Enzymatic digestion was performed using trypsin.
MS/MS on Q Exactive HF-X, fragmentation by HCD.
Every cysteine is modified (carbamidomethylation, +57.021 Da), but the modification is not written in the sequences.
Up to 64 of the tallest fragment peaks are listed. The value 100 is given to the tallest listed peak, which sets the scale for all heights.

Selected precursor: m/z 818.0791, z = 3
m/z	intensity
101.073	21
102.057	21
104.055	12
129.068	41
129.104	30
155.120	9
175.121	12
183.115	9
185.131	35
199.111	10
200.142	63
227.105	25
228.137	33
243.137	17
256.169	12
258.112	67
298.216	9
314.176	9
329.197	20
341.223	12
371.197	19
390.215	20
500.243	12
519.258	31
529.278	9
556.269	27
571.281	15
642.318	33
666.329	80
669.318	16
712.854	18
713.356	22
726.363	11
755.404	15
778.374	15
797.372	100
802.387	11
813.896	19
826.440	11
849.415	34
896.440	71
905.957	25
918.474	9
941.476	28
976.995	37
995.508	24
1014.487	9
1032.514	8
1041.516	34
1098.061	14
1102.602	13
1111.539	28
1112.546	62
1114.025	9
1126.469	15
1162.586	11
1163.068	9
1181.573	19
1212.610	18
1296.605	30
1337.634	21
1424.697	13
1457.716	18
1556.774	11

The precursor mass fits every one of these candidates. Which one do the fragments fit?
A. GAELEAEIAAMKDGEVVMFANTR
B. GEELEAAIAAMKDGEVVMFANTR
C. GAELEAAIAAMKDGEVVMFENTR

C
Matched b and y ions by option: 12 for A, 2 for B and 30 for C.

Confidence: firm, 99%
Interpreted peaks: 101.073 a2, 102.057 imm E, 104.055 imm M, 129.068 b2, 175.121 y1, 185.131 AI internal, 243.137 EL internal, 256.169 AAI internal, 258.112 b3, 314.176 AEL internal, 371.197 b4, 390.215 y3, 500.243 b5, 519.258 y4, 571.281 b6, 642.318 b7, 666.329 y5, 712.854 y12++, 713.356 y12++ M+1, 755.404 b8, 778.374 y13++, 797.372 y6, 813.896 y14++, 826.440 b9, 849.415 y15++, 896.440 y7, 905.957 y16++, 941.476 y17++, 976.995 y18++, 995.508 y8, 1032.514 y19-H2O++, 1041.516 y19++, 1098.061 y20++, 1162.586 y21++, 1181.573 y10, 1296.605 y11, 1424.697 y12, 1457.716 b15, 1556.774 b16